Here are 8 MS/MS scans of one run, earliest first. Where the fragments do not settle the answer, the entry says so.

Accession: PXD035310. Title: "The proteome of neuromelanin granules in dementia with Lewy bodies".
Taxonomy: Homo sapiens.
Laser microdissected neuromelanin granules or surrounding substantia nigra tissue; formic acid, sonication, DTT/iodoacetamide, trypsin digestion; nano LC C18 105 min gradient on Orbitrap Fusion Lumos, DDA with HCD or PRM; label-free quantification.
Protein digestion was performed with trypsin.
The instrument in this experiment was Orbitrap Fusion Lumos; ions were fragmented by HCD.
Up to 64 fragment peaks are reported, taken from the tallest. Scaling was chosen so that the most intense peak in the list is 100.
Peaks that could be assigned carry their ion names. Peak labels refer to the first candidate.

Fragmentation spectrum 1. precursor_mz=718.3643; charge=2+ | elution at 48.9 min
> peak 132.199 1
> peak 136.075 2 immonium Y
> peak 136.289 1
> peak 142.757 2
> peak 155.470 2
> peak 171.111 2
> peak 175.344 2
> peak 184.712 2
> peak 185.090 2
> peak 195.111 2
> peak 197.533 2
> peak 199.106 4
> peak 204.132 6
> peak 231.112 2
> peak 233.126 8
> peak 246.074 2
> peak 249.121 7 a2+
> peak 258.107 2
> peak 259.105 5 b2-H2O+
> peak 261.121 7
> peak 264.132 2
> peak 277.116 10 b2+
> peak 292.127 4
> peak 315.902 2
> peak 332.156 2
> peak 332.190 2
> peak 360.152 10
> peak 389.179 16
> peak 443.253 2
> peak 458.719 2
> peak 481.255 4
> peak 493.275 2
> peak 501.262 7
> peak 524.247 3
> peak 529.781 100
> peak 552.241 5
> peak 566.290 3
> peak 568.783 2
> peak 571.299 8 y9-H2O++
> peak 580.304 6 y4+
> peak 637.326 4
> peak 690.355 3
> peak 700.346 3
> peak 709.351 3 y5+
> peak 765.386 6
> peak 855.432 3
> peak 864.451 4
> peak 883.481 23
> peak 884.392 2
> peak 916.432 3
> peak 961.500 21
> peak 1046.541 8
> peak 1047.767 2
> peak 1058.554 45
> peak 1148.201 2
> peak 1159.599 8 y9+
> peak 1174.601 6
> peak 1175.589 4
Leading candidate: EFLSHLEEYLR
Confidence: 75%
Not ruled out: another sequence or form (25%)
Another precursor seems to contribute: PYQYPALTPEQK/2 at m/z 717.87, with b2+ 261.121, b3+ 389.179, y4+ 501.262, b4+ 552.241, y8+ 883.481, y9+ 1046.541, y10+ 1174.601

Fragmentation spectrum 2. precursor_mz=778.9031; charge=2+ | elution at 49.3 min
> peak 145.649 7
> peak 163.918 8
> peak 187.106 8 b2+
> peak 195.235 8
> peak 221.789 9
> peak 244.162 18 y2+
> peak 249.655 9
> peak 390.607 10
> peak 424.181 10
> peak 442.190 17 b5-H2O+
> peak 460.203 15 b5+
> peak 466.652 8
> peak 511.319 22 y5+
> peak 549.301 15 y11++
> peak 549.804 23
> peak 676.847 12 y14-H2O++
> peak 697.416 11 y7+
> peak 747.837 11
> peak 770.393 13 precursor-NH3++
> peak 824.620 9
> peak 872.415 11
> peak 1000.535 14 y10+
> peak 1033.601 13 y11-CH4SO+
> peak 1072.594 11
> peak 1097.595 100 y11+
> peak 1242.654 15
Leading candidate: VSEGSPGM[Oxidation]VSVGPLPK
Confidence: 90%

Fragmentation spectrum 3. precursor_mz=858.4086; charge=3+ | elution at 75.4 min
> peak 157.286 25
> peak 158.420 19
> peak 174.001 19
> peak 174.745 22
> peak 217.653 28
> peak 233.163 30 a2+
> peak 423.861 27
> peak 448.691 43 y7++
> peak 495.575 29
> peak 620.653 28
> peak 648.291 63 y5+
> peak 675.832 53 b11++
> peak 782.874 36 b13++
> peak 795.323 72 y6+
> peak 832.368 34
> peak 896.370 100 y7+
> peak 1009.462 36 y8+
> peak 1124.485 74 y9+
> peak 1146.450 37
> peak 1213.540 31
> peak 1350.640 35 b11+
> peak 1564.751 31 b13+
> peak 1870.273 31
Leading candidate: FLEANKIEFEEVDITM[Oxidation]SEEQR
Confidence: 90%

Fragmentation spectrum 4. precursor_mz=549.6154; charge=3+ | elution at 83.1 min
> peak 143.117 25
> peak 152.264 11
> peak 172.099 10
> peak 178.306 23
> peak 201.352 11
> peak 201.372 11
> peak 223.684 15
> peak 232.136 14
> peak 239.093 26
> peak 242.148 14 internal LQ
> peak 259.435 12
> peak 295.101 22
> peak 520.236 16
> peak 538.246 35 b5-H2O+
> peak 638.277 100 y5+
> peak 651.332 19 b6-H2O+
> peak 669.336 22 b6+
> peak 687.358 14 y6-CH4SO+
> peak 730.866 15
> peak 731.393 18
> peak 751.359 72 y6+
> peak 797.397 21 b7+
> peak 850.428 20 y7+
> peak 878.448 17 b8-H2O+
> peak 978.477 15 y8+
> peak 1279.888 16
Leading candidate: EPESILQVLSQM[Oxidation]EK
Confidence: 90%

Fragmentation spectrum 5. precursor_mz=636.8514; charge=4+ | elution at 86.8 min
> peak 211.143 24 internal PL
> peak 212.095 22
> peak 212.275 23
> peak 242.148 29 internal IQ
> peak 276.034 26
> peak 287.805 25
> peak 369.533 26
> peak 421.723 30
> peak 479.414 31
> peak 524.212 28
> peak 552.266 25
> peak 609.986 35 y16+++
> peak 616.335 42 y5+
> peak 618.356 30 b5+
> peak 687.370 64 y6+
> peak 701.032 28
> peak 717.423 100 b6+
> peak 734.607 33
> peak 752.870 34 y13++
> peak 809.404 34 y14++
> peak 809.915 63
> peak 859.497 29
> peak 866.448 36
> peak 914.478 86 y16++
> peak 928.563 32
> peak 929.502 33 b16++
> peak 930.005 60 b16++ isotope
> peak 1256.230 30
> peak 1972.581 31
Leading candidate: KIQFTVPLLEPHLDPEAAEQIR
Confidence: 90%

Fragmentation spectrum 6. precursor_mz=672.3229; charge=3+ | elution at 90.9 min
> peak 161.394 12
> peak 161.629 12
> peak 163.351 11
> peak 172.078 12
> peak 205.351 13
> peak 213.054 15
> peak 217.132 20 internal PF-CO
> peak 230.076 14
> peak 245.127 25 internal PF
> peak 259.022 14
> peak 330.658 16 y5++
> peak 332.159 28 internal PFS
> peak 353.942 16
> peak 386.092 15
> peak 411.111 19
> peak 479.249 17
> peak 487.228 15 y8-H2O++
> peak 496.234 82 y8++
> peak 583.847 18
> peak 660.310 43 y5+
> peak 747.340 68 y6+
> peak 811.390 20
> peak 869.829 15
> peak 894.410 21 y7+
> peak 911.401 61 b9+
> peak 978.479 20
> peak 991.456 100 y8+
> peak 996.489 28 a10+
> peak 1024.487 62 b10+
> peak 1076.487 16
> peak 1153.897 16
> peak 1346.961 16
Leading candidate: [Gln->pyro-Glu]-QGDKEAELGLPFSPLC[Carbamidomethyl]DR
Confidence: 90%

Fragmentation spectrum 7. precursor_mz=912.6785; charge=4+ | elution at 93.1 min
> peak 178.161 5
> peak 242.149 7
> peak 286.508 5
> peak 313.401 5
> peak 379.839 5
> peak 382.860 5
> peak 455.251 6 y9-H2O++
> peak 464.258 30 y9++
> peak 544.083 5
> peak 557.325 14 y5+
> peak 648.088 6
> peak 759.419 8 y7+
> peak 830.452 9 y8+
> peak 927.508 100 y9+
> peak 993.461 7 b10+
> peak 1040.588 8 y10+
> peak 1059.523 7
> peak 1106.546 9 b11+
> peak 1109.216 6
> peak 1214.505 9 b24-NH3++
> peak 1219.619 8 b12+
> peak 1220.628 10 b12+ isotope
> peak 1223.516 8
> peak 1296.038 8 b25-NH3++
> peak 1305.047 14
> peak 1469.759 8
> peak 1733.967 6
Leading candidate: GHDLSPLASDILTNTSGSM[Oxidation]DEGDDYLPATTPALEK
Confidence: 60%
Not ruled out: another sequence or form (40%)

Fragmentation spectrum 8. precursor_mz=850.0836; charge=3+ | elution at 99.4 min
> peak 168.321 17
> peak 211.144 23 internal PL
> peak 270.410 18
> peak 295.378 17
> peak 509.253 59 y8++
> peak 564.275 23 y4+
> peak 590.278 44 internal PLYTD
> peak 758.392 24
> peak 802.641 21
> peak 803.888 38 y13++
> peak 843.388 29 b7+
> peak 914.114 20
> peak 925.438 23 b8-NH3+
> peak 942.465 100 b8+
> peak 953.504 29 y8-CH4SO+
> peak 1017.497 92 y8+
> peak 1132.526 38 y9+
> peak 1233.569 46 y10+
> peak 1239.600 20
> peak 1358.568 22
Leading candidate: IENPNQFVPLYTDPQEVLEM[Oxidation]R
Confidence: 90%